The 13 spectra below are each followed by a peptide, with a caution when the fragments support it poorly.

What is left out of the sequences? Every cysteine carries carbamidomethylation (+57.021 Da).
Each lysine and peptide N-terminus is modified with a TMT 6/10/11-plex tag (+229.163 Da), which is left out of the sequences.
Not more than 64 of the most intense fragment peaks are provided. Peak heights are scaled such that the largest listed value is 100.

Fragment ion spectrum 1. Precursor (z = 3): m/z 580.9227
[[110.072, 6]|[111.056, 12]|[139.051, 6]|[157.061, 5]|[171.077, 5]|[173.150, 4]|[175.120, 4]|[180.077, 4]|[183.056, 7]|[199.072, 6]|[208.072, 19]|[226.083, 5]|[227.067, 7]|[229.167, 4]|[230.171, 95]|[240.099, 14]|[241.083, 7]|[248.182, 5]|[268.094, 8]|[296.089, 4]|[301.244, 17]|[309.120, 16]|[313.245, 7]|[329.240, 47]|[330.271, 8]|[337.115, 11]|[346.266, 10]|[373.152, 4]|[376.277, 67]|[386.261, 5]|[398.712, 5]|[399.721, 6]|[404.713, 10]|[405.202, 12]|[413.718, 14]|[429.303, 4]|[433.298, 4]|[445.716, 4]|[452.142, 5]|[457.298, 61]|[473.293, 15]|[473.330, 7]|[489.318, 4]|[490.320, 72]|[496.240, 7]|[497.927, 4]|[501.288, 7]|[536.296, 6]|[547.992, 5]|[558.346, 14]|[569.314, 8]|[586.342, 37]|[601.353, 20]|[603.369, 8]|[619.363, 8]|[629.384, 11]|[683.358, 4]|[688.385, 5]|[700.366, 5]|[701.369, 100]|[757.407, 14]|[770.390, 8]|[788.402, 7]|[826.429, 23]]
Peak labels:
b(4) 701.369
whole tag 230.171
y(2) 490.320
y(1) 376.277
b(2) 457.298
b(1) 329.240
b(3) 586.342
y(3)-H2O 601.353
a(1) 301.244
y(2)-NH3 473.293
a(3) 558.346
b(3)-NH3 569.314
b(5)-H2O 770.390
y(3) 619.363
b(5) 788.402
y(4)-H3PO4 688.385
a(2) 429.303
b(4)-H2O 683.358
Candidate peptides:
1. VQEDSS(ph)S(ph)ENK: 80%
2. VQEDS(ph)SS(ph)ENK: 10%
3. VQEDS(ph)S(ph)SENK: 5%
Observed mass: 1739.746 Da

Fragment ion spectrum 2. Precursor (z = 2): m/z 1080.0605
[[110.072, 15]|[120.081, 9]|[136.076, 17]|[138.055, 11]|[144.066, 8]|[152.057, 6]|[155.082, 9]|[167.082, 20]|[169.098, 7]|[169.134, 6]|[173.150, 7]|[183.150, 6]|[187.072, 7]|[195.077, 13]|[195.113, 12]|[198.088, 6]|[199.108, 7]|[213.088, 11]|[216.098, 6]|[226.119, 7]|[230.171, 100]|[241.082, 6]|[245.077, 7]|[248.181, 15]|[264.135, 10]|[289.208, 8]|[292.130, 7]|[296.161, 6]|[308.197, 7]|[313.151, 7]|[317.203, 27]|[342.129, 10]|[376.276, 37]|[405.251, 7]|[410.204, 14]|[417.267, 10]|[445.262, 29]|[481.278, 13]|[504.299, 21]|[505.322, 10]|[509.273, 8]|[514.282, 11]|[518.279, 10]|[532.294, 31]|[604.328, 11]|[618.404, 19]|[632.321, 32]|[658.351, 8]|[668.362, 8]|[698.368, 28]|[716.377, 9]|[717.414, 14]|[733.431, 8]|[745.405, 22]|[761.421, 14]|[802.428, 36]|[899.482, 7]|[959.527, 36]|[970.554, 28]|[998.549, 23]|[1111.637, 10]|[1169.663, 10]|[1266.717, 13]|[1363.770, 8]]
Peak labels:
whole tag 230.171
y(1) 376.276
y(6) 959.527
b(3) 532.294
b(2) 445.262
b(5)-H3PO4 698.368
b(1) 317.203
a(3) 504.299
y(3) 618.404
y(9) 1266.717
b(3)-H2O 514.282
a(2) 417.267
y(2) 505.322
int(PED) 342.129
y(8) 1169.663
y(10) 1363.770
a(1) 289.208
y(4) 733.431
int(QSP) 313.151
int(PPL) 308.197
int(PPPL) 405.251
Candidate peptides:
1. SQSPS(ph)PPPLPEDLEK: 95%
PTMs: phosphorylation on S5 | Mass error: +4.6 ppm | Observed mass: 2158.106 Da

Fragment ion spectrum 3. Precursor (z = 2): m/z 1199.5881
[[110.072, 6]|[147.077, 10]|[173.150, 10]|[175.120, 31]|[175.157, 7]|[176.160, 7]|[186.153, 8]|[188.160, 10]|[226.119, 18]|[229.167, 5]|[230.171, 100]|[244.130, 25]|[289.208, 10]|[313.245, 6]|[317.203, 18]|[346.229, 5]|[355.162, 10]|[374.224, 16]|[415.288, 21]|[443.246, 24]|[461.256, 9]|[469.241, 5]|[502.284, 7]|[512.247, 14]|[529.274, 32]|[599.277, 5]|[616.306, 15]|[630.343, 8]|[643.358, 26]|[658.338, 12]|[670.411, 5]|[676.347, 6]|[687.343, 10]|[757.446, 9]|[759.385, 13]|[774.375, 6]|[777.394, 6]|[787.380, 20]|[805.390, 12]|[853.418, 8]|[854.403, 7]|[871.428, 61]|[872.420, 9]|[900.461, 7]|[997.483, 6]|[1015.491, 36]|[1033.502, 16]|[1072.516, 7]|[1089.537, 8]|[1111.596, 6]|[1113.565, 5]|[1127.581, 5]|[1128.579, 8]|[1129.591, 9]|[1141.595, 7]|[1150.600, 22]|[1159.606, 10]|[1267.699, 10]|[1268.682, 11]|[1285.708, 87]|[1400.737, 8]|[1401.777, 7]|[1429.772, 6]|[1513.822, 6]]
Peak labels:
whole tag 230.171
y(10) 1285.708
y(8) 871.428
b(8)-H3PO4 1015.491
y(4) 529.274
y(1) 175.120
y(10) 2+ 643.358
b(3)-H2O 443.246
prec-H3PO4 2+ 1150.600
int(GK) 415.288
b(6)-H3PO4 787.380
b(1) 317.203
int(PQ) 226.119
b(2) 374.224
y(5) 616.306
y(4)-NH3 512.247
b(5)-H3PO4 658.338
y(10)-NH3 1268.682
y(10)-H2O 1267.699
int(PQE) 355.162
y(6) 687.343
a(1) 289.208
y(8) iso1 872.420
b(3) 461.256
y(8)-H2O 853.418
y(11) 1400.737
y(8)-NH3 854.403
b(7)-H3PO4 900.461
b(9)-H3PO4 1072.516
y(7) 774.375
y(12) 1513.822
b(10)-H3PO4 1429.772
y(5)-NH3 599.277
a(2) 346.229
Candidate peptides:
1. SGSS(ph)QELDGKPSASPQER: 80%
2. SGS(ph)SQELDGKPSASPQER: 20%
Observed mass: 2397.162 Da

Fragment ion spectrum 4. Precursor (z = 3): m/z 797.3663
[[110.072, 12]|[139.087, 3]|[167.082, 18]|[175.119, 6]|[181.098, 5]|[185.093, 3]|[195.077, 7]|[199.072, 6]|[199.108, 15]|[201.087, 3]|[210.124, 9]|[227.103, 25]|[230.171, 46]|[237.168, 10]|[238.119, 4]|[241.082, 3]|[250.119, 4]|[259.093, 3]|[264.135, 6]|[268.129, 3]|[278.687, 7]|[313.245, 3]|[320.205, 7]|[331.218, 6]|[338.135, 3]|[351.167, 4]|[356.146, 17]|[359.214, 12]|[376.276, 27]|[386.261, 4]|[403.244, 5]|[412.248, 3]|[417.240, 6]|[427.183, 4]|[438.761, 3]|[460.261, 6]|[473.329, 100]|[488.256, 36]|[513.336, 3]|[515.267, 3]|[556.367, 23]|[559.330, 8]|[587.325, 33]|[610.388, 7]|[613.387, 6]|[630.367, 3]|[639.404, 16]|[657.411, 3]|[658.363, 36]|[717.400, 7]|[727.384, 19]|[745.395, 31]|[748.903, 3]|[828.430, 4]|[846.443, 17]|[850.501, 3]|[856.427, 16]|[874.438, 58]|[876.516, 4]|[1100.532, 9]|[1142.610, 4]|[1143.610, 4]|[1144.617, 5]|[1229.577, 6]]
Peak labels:
y(2) 473.329
b(6) 874.438
whole tag 230.171
b(2) 488.256
b(4) 658.363
b(3) 587.325
b(5) 745.395
y(1) 376.276
int(EP) 227.103
y(3)-H3PO4 556.367
b(5)-H2O 727.384
a(6) 846.443
int(EPE) 356.146
b(6)-H2O 856.427
int(PT) 199.108
b(1) 359.214
y(2) 2+ 237.168
b(8) 1100.532
a(3) 559.330
a(5) 717.400
y(3)-H3PO4 2+ 278.687
a(2) 460.261
a(1) 331.218
b(9) 1229.577
int(PT-H2O) 181.098
int(PEEA) 427.183
int(EE) 259.093
int(EPE-H2O) 338.135
int(EE-H2O) 241.082
a(4) 630.367
y(4)-H3PO4 657.411
int(EA) 201.087
Candidate peptides:
1. EEVASEPEEAAS(ph)PTT(ph)PK: 95%
PTMs: phosphorylation on S12 and phosphorylation on T15 | Mass error: +1.1 ppm | Observed mass: 2389.077 Da

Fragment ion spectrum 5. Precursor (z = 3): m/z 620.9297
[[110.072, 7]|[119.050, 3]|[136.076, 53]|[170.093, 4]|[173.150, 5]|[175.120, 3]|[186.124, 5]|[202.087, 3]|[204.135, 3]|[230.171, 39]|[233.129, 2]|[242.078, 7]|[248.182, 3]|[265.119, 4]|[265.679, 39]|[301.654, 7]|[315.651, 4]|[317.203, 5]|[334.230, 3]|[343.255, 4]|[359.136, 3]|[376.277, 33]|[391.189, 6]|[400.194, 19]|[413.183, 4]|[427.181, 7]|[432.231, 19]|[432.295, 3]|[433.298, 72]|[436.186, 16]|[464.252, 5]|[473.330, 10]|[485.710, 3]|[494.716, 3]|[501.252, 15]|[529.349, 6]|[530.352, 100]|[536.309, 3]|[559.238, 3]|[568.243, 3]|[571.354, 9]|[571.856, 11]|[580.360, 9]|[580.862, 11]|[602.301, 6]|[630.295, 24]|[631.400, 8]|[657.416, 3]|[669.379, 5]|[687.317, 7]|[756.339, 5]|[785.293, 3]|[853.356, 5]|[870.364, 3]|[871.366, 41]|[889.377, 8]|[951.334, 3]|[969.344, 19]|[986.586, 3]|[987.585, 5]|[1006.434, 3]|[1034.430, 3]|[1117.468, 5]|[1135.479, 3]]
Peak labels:
y(3) 530.352
y(2) 433.298
imm Y 136.076
whole tag 230.171
y(3) 2+ 265.679
y(1) 376.277
b(4)-H3PO4 630.295
b(7)-H3PO4 969.344
b(2) 432.231
b(3)-H3PO4 501.252
y(4) 631.400
b(5)-H3PO4 687.317
b(1) 317.203
int(YT) 265.119
b(5) 785.293
Candidate peptides:
1. SDS(ph)EGS(ph)DYTPGK: 75%
2. SDS(ph)EGSDY(ph)TPGK: 20%
Observed mass: 1859.767 Da

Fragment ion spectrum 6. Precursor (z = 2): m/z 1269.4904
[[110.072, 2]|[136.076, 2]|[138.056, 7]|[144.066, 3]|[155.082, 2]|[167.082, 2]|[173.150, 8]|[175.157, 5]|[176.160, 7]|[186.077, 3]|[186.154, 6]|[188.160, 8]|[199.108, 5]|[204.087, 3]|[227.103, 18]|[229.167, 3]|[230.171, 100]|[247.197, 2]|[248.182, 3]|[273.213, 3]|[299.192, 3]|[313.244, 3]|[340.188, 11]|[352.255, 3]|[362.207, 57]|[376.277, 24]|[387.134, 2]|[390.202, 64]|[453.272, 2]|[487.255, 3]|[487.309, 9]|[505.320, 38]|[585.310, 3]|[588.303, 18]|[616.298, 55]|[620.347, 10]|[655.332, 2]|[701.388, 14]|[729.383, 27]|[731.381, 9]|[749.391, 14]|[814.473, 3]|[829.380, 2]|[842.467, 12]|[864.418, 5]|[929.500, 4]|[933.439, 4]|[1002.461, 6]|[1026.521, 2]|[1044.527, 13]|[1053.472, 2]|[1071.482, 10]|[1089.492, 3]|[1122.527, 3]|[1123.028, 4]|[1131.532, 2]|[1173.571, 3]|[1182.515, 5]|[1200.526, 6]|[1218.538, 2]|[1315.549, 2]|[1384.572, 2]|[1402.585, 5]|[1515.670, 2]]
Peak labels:
whole tag 230.171
b(1) 390.202
a(1) 362.207
b(3) 616.298
y(2) 505.320
b(4) 729.383
y(1) 376.277
a(3) 588.303
int(PE) 227.103
y(4) 749.391
a(4) 701.388
b(7) 1044.527
b(5) 842.467
int(PEI) 340.188
y(3) 620.347
y(2)-H2O 487.309
y(4)-H2O 731.381
int(PE-CO) 199.108
y(5) 864.418
y(6)-H3PO4 933.439
b(6) 929.500
a(5) 814.473
b(8) 1173.571
b(2) 487.255
int(PEIL) 453.272
int(PEILSD) 655.332
b(7)-H2O 1026.521
Candidate peptides:
1. CPEILSDES(ph)S(ph)S(ph)DEDEK: 99%
PTMs: phosphorylation on S9, phosphorylation on S10 and phosphorylation on S11 | Mass error: +2.0 ppm | Observed mass: 2536.966 Da

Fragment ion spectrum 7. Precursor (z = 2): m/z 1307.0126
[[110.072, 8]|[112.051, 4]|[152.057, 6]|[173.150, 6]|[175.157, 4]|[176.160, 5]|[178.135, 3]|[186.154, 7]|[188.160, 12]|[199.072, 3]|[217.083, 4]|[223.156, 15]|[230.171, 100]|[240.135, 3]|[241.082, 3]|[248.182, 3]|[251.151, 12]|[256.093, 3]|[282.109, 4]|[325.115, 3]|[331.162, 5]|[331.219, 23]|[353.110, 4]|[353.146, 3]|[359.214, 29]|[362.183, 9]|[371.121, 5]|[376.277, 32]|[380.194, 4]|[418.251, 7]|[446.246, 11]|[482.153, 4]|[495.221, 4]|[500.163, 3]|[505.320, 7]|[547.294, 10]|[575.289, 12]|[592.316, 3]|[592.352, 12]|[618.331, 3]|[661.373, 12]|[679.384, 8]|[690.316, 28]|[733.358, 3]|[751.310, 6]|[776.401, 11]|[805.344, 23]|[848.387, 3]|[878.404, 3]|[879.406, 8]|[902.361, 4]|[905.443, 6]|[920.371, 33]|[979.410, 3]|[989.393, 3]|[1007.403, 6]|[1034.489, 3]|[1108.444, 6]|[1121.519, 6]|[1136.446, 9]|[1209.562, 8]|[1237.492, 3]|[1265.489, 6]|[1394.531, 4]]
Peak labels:
whole tag 230.171
b(6) 920.371
y(1) 376.277
b(1) 359.214
b(4) 690.316
b(5) 805.344
a(1) 331.219
b(3) 575.289
y(4)-H3PO4 661.373
y(3) 592.352
b(2) 446.246
y(5)-H3PO4 776.401
a(3) 547.294
b(8) 1136.446
y(2) 505.320
a(2) 418.251
b(7) 1007.403
a(8) 1108.444
y(6)-H3PO4 905.443
y(8)-H3PO4 1121.519
b(9) 1265.489
b(6)-H2O 902.361
int(SE) 217.083
b(10) 1394.531
a(9) 1237.492
a(7) 979.410
int(SE-H2O) 199.072
b(7)-H2O 989.393
y(7)-H3PO4 1034.489
Candidate peptides:
1. ESEDDDSEEESEEDS(ph)SEK: 80%
2. ESEDDDSEEES(ph)EEDSSEK: 20%
Observed mass: 2612.011 Da

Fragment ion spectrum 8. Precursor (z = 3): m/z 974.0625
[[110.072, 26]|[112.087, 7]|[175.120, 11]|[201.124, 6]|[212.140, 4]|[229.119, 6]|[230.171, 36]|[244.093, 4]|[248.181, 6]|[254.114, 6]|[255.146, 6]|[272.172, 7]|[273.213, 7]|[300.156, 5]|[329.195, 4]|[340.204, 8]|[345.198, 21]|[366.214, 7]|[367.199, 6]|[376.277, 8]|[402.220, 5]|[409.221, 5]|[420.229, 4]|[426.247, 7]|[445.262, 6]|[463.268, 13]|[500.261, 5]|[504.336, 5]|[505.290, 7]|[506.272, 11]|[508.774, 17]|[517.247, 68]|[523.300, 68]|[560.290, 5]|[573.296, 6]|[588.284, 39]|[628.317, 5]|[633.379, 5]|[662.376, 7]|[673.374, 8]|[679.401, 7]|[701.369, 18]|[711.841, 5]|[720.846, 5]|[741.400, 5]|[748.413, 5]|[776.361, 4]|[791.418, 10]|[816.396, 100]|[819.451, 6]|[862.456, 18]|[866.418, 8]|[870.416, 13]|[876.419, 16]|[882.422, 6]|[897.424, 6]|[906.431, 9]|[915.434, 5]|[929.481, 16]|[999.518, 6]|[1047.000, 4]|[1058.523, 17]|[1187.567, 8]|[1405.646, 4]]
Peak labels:
b(6) 816.396
b(3) 517.247
y(5) 523.300
b(4) 588.284
whole tag 230.171
imm H 110.072
b(1) 345.198
y(8)-NH3 862.456
b(5) 701.369
y(9) 2+ 508.774
b(8) 1058.523
b(7) 929.481
y(5)-NH3 506.272
y(1) 175.120
y(7)-NH3 791.418
y(6) 2+ 340.204
b(9) 1187.567
a(5) 673.374
y(6) 679.401
y(4) 426.247
y(6)-NH3 662.376
imm R-NH3 112.087
y(2) 272.172
int(LD-CO) 201.124
y(2)-NH3 255.146
int(LD) 229.119
y(9)-NH3 999.518
y(10) 2+ 573.296
y(4)-NH3 409.221
y(9)-NH3 2+ 500.261
b(2) 402.220
a(4) 560.290
int(DAL) 300.156
y(3) 329.195
int(GDA) 244.093
Candidate peptides:
1. DGDALDLEES(ph)SS(ph)S(ph)EHAERPPGPR: 25%
2. DGDALDLEESS(ph)S(ph)S(ph)EHAERPPGPR: 25%
3. DGDALDLEES(ph)S(ph)SS(ph)EHAERPPGPR: 25%
4. DGDALDLEES(ph)S(ph)S(ph)SEHAERPPGPR: 20%
Observed mass: 2919.166 Da

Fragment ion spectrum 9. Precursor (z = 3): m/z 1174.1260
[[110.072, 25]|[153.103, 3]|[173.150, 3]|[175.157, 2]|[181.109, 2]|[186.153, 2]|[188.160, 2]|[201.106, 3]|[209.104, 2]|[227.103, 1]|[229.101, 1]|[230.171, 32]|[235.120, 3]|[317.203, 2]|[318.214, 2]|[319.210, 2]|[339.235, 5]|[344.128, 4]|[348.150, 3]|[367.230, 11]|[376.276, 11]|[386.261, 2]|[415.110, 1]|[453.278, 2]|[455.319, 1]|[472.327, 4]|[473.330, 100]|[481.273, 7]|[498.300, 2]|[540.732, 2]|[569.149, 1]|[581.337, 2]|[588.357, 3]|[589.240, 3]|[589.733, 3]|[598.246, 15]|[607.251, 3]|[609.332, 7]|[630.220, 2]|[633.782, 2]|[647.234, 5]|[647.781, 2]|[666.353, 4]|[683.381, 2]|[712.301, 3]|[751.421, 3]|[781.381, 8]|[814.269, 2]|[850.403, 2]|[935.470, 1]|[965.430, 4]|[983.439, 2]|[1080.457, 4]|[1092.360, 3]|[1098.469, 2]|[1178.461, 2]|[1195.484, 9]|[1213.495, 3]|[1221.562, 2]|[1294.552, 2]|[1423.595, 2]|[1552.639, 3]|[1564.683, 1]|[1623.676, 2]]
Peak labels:
y(2) 473.330
whole tag 230.171
imm H 110.072
b(9)-H3PO4 2+ 598.246
y(1) 376.276
b(1) 367.230
b(9)-H3PO4 1195.484
b(5) 781.381
b(3) 609.332
b(2) 481.273
a(1) 339.235
b(9) 2+ 647.234
b(8)-H3PO4 1080.457
int(PMD) 344.128
b(7)-H3PO4 965.430
b(4) 666.353
y(4) 751.421
int(PM-CO) 201.106
int(HP) 235.120
b(12)-H3PO4 1552.639
y(3) 588.357
b(11)-H3PO4 2+ 712.301
a(3) 581.337
b(13)-H3PO4 1623.676
int(AH-CO) 181.109
int(PMDGND) 630.220
b(8)-H3PO4 2+ 540.732
b(6)-H3PO4 850.403
y(9)-H3PO4 1221.562
a(2) 453.278
int(AH) 209.104
b(10)-H3PO4 2+ 647.781
b(11)-H3PO4 1423.595
b(10)-H3PO4 1294.552
y(12)-H3PO4 1564.683
int(PM) 229.101
y(6)-H3PO4 935.470
y(2)-H2O 455.319
Candidate peptides:
1. HNQGDS(ph)DDDVEEAHPMDGNDS(ph)DYDPK: 99%
PTMs: phosphorylation on S6 and phosphorylation on S21 | Mass error: +2.1 ppm | Observed mass: 3519.356 Da

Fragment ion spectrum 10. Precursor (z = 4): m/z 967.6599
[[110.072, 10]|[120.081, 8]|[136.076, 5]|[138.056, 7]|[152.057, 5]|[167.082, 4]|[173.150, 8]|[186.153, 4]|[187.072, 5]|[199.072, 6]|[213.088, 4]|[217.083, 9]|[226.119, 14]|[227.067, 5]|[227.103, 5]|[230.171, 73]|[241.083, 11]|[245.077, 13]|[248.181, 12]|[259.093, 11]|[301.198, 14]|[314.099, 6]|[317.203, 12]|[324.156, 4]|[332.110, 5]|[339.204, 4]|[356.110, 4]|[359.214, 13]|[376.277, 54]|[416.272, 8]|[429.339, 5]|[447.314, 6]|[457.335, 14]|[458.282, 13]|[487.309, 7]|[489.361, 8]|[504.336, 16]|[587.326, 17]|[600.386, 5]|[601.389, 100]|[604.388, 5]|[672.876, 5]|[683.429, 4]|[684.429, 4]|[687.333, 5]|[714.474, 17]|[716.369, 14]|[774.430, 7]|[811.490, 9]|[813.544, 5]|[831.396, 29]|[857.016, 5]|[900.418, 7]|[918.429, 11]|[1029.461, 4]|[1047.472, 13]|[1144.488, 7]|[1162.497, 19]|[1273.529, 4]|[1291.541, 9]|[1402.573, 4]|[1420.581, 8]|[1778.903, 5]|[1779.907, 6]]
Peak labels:
y(3) 601.389
whole tag 230.171
y(1) 376.277
b(5) 831.396
b(8) 1162.497
b(3) 587.326
y(4) 714.474
y(2) 504.336
b(4) 716.369
int(PQ) 226.119
y(3) 2+ 301.198
b(7) 1047.472
b(2) 458.282
b(1) 359.214
int(ED) 245.077
int(EE) 259.093
b(6) 918.429
int(EE-H2O) 241.083
b(9) 1291.541
int(SE) 217.083
b(10) 1420.581
b(8)-H2O 1144.488
b(6)-H2O 900.418
y(2)-NH3 487.309
int(SE-H2O) 199.072
int(EDS-H2O) 314.099
int(ED-H2O) 227.067
int(EDS) 332.110
int(GE) 187.072
y(5) 813.544
b(7)-H2O 1029.461
b(9)-H2O 1273.529
int(IPQ) 339.204
b(10)-H2O 1402.573
Candidate peptides:
1. EVEEDSEDEEM(ox)S(ph)EDEDDSSGEEEVVIPQK: 35%
2. EVEEDSEDEEM(ox)SEDEDDS(ph)SGEEEVVIPQK: 30%
3. EVEEDSEDEEM(ox)SEDEDDSS(ph)GEEEVVIPQK: 30%
Observed mass: 3866.610 Da

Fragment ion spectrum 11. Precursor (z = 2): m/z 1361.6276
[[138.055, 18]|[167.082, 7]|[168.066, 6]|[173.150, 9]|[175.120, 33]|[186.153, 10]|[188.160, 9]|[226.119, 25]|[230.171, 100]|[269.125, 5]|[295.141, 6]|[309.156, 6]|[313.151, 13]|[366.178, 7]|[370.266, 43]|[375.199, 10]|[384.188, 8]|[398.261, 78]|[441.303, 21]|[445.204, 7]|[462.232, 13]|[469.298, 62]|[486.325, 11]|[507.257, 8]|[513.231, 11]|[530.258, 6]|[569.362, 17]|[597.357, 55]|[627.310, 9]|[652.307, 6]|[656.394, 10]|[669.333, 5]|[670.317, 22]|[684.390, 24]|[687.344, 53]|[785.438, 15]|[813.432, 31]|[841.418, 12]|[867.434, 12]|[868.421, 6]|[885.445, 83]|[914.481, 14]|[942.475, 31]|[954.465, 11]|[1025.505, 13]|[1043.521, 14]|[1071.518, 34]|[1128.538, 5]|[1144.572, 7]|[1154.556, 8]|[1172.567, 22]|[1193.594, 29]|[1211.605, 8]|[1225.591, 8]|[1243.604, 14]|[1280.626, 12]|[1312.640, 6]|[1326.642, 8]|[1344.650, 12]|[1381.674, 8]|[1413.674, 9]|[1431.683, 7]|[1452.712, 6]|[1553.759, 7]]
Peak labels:
whole tag 230.171
y(8) 885.445
b(2) 398.261
b(3) 469.298
b(4) 597.357
y(6) 687.344
a(2) 370.266
b(8) 1071.518
y(1) 175.120
b(7) 942.475
b(6) 813.432
y(12)-H3PO4 1193.594
int(PQ) 226.119
b(5) 684.390
y(6)-NH3 670.317
b(9) 1172.567
a(3) 441.303
a(4) 569.362
a(6) 785.438
b(10) 1243.604
a(8) 1043.521
a(7) 914.481
int(PQS) 313.151
y(4) 462.232
y(10)-H3PO4 1025.505
b(11) 1344.650
y(13)-H3PO4 1280.626
y(8)-H2O 867.434
int(PQSAE) 513.231
y(9)-H3PO4 954.465
y(3) 375.199
a(5) 656.394
b(12)-H2O 1413.674
b(11)-H2O 1326.642
b(10)-H2O 1225.591
int(PQSA) 384.188
b(9)-H2O 1154.556
y(14)-H3PO4 1381.674
a(9) 1144.572
y(16)-H3PO4 1553.759
y(4)-NH3 445.204
b(12) 1431.683
y(15)-H3PO4 1452.712
prec-H3PO4 2+ 1312.640
y(8)-NH3 868.421
int(PQS-H2O) 295.141
y(6)-H2O 669.333
Candidate peptides:
1. PAAQSEEETATSPAAS(ph)PTPQSAER: 95%
PTMs: phosphorylation on S16 | Mass error: +2.7 ppm | Observed mass: 2721.241 Da

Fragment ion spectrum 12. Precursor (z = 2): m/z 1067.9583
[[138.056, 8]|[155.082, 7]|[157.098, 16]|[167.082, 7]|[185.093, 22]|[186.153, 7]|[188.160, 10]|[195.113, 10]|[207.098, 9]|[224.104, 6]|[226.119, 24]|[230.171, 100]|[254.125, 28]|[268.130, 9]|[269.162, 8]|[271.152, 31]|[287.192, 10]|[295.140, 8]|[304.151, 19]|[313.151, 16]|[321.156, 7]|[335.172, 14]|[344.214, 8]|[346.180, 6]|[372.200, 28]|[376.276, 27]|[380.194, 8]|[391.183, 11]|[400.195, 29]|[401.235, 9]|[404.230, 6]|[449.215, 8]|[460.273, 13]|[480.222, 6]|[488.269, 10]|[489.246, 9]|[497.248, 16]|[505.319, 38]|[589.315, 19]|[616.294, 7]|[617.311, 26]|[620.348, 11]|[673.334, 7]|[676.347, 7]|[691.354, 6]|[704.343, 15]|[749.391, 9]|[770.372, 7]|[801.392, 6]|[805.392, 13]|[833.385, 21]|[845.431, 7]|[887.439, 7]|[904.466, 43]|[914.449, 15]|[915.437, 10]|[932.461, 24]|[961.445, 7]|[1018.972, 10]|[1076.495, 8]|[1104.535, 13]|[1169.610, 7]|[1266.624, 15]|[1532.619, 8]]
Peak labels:
whole tag 230.171
y(2) 505.319
y(1) 376.276
b(5) 617.311
b(7) 833.385
a(5) 589.315
b(6) 704.343
a(4) 460.273
a(7) 805.392
y(3) 620.348
b(4) 488.269
b(1) 287.192
prec-H3PO4 2+ 1018.972
b(3) 401.235
y(4) 749.391
b(13)-H3PO4 1532.619
b(2) 344.214
y(7)-H3PO4 1076.495
b(8) 961.445
a(6) 676.347
Candidate peptides:
1. GGGSESEQS(ph)EEEDEK: 99%
PTMs: phosphorylation on S9 | Mass error: +1.3 ppm | Observed mass: 2133.902 Da

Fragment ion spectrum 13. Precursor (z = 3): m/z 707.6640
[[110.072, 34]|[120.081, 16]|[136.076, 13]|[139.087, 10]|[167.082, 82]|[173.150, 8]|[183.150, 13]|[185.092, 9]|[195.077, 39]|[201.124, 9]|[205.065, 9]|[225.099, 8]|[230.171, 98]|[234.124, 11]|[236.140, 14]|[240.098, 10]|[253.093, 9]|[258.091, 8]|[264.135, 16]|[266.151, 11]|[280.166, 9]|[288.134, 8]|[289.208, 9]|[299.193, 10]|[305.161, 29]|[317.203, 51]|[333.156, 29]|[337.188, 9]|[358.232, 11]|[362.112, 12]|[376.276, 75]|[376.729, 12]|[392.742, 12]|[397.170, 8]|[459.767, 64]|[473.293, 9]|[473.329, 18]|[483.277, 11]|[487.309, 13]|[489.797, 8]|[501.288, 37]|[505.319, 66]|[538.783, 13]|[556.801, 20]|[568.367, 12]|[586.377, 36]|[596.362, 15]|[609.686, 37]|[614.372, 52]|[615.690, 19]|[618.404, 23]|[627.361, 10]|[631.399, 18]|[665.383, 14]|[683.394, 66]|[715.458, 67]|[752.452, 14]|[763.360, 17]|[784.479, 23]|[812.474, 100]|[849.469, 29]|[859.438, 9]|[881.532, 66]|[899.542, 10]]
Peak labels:
whole tag 230.171
y(1) 376.276
y(4) 715.458
y(2) 505.319
y(6)-H3PO4 881.532
b(5)-H3PO4 683.394
b(4) 614.372
b(1) 317.203
b(3) 501.288
a(4) 586.377
y(5)-H3PO4 784.479
y(3) 618.404
b(5)-H2O 763.360
b(4)-H2O 596.362
y(2)-H2O 487.309
y(7) 2+ 538.783
int(PS(ph)P) 362.112
y(5)-H3PO4 2+ 392.742
b(3)-H2O 483.277
y(4) 2+ 358.232
a(3) 473.293
a(1) 289.208
y(7)-H3PO4 2+ 489.797
Candidate peptides:
1. SPSLS(ph)PS(ph)PPS(ph)PIEK: 99%
PTMs: phosphorylation on S5, phosphorylation on S7 and phosphorylation on S10 | Mass error: +2.4 ppm | Observed mass: 2119.970 Da

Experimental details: Sample species: Mus musculus.